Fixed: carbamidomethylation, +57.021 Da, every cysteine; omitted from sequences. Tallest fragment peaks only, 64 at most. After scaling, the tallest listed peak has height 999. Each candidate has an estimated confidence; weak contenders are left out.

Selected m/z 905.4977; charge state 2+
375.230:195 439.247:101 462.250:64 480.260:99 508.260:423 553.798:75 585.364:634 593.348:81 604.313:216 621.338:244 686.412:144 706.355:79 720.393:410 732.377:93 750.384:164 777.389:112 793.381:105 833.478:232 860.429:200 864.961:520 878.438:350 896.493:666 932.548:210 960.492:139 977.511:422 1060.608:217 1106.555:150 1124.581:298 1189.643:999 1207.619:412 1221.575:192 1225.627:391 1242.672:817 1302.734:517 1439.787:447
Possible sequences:
  ELQHIEQVFTPLVEK 99%
Calculated monoisotopic mass: 1808.9672 Da | Precursor mass error: +7.5 ppm | Share of listed intensity explained: 80% | Bonds covered: 9 of 14 | Measured neutral mass: 1808.981 Da | Order not fixed by the main ion series: E1-Q3, P11-L12, V13-K15
Marked peaks:
1189.64 y(10)
896.49 precursor-H2O^2+
585.36 y(5)
1302.73 y(11)
1439.79 y(12)
508.26 b(4)
977.51 b(8)
1207.62 b(10)-H2O
720.39 y(12)^2+
1225.63 b(10)
878.44 b(7)
1124.58 b(9)
621.34 b(5)
833.48 y(7)
1060.61 y(9)
604.31 b(5)-NH3
932.55 y(8)
860.43 b(7)-H2O
375.23 y(3)
750.38 b(6)
1106.56 b(9)-H2O
686.41 y(6)
960.49 b(8)-NH3
480.26 b(8)-H2O^2+
732.38 b(6)-H2O
593.35 a(5)

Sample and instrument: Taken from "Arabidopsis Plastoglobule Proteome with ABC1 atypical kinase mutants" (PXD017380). Species: Arabidopsis thaliana. The sample: strain: Col-0; time: 2.5 weeks growth; medium: soil, 16 hour photoperiod. The proteins underwent trypsin digestion. Acquisition was done on Q Exactive.